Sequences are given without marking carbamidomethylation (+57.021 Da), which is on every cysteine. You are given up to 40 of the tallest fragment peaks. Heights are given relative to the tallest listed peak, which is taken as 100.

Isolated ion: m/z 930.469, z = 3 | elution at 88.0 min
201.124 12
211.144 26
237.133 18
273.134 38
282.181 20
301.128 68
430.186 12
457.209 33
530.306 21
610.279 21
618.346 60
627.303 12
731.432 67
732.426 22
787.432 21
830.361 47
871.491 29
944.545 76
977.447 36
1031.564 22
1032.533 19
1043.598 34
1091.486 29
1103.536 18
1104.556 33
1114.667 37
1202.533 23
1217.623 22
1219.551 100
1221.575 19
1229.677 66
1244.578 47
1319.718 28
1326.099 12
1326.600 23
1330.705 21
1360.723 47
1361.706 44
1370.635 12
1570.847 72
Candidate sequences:
- VHSGTYGGAFNQPLMDAVNVIGSLVDK: 90%
Intensity explained: 55% | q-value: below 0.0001 | Measured neutral mass: 2788.385 Da | Residues whose order the peaks leave open: V1-H2, S3-F10, P13-L14, N19-V20, G22-K27
Peak annotations:
201.124 12 int SL
211.144 26 int PL
237.133 18 b2
273.134 38 n/a
282.181 20 n/a
301.128 68 n/a
430.186 12 n/a
457.209 33 int PLMD
530.306 21 n/a
610.279 21 b12++
618.346 60 y6
627.303 12 n/a
731.432 67 y7
732.426 22 n/a
787.432 21 n/a
830.361 47 n/a
871.491 29 n/a
944.545 76 y9
977.447 36 b10
1031.564 22 n/a
1032.533 19 n/a
1043.598 34 y10
1091.486 29 b11
1103.536 18 n/a
1104.556 33 n/a
1114.667 37 y11
1202.533 23 b12-NH3
1217.623 22 n/a
1219.551 100 b12
1221.575 19 n/a
1229.677 66 y12
1244.578 47 n/a
1319.718 28 n/a
1326.099 12 n/a
1326.600 23 n/a
1330.705 21 n/a
1360.723 47 y13
1361.706 44 n/a
1370.635 12 n/a
1570.847 72 y15

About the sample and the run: The sample originates from Nasonia vitripennis. Protease used: trypsin. The mass spectrometer used for acquisition was Q Exactive HF.